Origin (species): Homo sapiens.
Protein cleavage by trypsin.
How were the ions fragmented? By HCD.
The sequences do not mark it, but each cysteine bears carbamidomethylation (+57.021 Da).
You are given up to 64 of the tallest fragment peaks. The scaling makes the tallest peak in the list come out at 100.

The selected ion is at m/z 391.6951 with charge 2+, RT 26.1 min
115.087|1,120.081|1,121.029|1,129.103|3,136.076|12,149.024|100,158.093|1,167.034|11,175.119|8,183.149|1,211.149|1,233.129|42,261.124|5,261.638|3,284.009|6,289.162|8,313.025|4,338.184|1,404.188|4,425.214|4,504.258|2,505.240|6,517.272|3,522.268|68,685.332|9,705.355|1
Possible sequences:
1) PYPSYR (almost certain)
Monoisotopic mass: 781.3759 Da | Error: -0.3 ppm | Bond coverage: 5 of 5 | Taxon: Homo sapiens | Observed mass: 781.376 Da | Stretches of unproven order: none
Interpreted peaks: {"imm. Y": 136.076, "y1-NH3": 158.093, "y1": 175.119, "a2": 233.129, "b2": 261.124, "y4++": 261.638, "y2": 338.184, "y3": 425.214, "y4-H2O": 504.258, "y4-NH3": 505.240, "y4": 522.268, "y5": 685.332}